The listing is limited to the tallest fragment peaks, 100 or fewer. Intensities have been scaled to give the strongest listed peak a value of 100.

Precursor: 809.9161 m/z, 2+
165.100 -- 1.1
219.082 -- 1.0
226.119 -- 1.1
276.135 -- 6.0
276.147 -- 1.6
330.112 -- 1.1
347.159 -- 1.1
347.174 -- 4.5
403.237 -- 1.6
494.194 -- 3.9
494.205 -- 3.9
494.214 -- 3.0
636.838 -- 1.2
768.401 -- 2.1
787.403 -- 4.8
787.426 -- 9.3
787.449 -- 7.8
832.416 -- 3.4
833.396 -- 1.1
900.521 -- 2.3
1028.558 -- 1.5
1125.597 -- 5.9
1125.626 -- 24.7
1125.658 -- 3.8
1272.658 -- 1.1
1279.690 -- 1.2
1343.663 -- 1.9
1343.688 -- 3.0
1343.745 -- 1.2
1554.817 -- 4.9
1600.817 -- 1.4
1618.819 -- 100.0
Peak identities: b2 (276.135), b3 (347.174), y3 (403.237), b4 (494.205), y11²⁺ (636.838), b7-CH4SO (768.401), y7 (787.426), b7 (832.416), y8 (900.521), y9 (1028.558), y10 (1125.626), y11 (1272.658), y12 (1343.688), precursor (1618.819)
Peptide: FQAM[+15.9949]PQLPSTVLDR
Estimated probability: 0.99
Calculated mass: 1617.8185 Da; Error: -0.5 ppm; Matched intensity: 77%; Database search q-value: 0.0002; Precursor neutral mass: 1617.818 Da; Stretches of unproven order: F1-Q2, P8-V11, L12-R14

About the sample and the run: Recorded for this sample: organism: Mycobacterium bovis BCG; medium: Sauton medium; extract: SDS-PAGE gel band, in-gel trypsin digest. Proteolysis was carried out with trypsin. Source instrument: TripleTOF 5600.